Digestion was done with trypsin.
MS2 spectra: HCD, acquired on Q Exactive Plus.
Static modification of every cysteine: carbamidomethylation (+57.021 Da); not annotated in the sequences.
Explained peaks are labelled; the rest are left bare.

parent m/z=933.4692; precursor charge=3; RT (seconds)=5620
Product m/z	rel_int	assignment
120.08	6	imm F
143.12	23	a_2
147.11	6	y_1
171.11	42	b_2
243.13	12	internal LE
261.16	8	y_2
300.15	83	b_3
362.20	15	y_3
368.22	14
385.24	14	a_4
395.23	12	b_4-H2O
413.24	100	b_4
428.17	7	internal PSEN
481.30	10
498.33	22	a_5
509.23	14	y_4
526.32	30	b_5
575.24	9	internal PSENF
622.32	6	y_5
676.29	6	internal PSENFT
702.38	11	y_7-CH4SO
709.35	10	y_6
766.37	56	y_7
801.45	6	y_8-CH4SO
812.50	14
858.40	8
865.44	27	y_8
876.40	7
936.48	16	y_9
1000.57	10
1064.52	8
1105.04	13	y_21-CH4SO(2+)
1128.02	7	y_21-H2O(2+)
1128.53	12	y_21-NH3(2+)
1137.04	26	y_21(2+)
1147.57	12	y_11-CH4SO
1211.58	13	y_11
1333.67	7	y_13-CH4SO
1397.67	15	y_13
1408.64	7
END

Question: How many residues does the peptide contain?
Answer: 26 residues.

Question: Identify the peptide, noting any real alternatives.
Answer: GLELIPSENFTSLSVM[Oxidation]QAVGSIM[Oxidation]TNK
P(correct): 99%

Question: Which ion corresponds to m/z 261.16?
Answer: The m/z 261.16 peak is y_2, meaning the last 2 residues (NK), charge 1+.

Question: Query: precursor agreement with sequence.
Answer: The calculated m/z is 933.4699, so the error is -0.7 ppm.

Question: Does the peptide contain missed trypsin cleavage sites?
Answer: No.